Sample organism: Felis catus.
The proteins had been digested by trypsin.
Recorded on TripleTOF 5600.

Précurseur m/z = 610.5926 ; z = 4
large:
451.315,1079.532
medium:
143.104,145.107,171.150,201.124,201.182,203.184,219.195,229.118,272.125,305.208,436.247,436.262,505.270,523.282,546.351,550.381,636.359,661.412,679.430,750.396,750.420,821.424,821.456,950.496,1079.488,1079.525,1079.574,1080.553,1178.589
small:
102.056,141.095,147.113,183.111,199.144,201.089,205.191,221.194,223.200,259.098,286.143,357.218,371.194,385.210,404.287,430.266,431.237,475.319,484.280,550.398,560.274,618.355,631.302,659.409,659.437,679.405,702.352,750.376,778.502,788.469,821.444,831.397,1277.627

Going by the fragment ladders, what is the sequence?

At charge 4+, a precursor m/z of 610.5926 gives a neutral mass of 2438.341 Da.

In the y series, reading runs from the C-terminus and begins at water plus a proton (19.018):
y1 451.315: +432.297 = K(+304.21)
y2 550.381: +99.066 = V
y3 679.430: +129.049 = E
y4 778.502: +99.072 = V
Gap between the last y ion and the whole peptide (MH+): 1660.85 = residues not identified by this step

For the b series, read from the N-terminus and start from a proton (1.007):
b1 436.247: +435.240 = M with the terminal +304.21
b2 523.282: +87.035 = S
b3 636.359: +113.077 = L/I
b4 750.420: +114.061 = N
b5 821.444: +71.024 = A
b6 950.496: +129.052 = E
b7 1079.532: +129.036 = E
b8 1178.589: +99.057 = V

Joining the ladders at b 1178.589 and y 778.502: 483.26 = residues not identified by this step

So far the sequence reads (itraq8)-MSLNAEEV[483.26 Da]VEVK(itraq8), with masses in place of the unread parts. L stands for leucine or isoleucine, which have the same mass.

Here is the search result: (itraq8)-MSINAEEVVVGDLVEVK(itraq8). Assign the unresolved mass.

The gap of 483.26 is VVGDL, calculated 483.269.
Total: 2438.355 Da calculated, 2438.341 Da from the precursor.

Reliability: very high, 99%
Peak identities: y1 = 451.32 | y2 = 550.38 | y3 = 679.43 | y4 = 778.50 | b1 = 436.25 | b2 = 523.28 | b3 = 636.36 | b4 = 750.42 | b5 = 821.44 | b6 = 950.50 | b7 = 1079.53 | b8 = 1178.59 | y3-H2O = 661.41 | b2-H2O = 505.27 | b3-H2O = 618.36 | tag ion = 305.21